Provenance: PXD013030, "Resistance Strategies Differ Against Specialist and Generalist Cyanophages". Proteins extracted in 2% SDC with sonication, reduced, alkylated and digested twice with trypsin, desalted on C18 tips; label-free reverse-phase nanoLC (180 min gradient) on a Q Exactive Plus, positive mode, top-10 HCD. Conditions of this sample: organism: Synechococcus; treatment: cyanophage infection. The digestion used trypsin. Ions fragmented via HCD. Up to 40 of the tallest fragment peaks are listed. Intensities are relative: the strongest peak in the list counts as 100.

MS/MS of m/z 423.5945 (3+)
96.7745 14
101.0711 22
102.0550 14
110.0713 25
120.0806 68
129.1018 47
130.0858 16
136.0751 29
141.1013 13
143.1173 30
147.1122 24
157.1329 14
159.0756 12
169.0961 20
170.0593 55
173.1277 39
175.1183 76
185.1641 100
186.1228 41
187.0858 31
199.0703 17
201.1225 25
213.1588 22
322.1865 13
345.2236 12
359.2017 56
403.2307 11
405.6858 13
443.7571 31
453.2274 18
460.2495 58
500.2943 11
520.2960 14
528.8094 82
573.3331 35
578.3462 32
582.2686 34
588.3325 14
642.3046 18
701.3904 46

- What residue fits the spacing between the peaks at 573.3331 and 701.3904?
  The gap is 128.0573, which matches glutamine (Q), residue mass 128.0586.

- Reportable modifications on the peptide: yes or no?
  Yes, it is modified: carbamidomethylation on K5.

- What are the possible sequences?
  LVGLK[Carbamidomethyl]QLTPSR, probability 90%

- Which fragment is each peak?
  a2 at 185.16, y9^2 at 528.81, y1 at 175.12, y4 at 460.25, y3 at 359.20, y6 at 701.39, y5 at 573.33, y10^2 at 578.35, y7^2 at 443.76, imm Q at 101.07, b2 at 213.16, y9-NH3^2 at 520.30, y8^2 at 500.29

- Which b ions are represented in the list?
  b2.